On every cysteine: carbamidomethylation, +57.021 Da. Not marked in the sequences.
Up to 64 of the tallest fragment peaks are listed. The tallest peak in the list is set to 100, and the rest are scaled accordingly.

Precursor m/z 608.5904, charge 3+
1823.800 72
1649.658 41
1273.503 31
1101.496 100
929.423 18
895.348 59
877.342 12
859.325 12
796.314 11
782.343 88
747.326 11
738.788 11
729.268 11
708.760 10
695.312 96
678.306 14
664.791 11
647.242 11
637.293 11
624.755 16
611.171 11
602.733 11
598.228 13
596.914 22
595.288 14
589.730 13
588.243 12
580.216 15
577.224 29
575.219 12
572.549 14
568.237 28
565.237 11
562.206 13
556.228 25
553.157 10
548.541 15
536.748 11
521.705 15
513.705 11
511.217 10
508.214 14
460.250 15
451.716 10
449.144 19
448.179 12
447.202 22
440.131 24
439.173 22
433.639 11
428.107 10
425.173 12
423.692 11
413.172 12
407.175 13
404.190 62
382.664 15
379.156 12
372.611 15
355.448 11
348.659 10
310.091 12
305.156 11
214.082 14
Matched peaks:
m/z 404.19: y4+
m/z 695.31: y7+ +SGF
m/z 782.34: y8+ +S
m/z 929.42: y9+ +F
m/z 565.24: b5+
m/z 895.35: b9+
m/z 448.18: b9++
m/z 521.71: b10++ +F
m/z 1273.50: b13+ +SSG
m/z 1649.66: b17+
m/z 382.66: y8-H2O++
m/z 877.34: b9-H2O+
m/z 439.17: b9-H2O++
m/z 556.23: b11-H2O++
Suggested sequence: SSDM[Oxidation]KEGGSFSSGFGN[Deamidated]GR
Estimated probability: 0.40
Close rivals: none close

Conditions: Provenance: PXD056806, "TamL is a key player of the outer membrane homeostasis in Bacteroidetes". This sample is of Flavobacterium johnsoniae origin. Sample conditions: medium: CYE medium. Digestion of the proteins employed trypsin. Acquisition instrument: timsTOF Pro.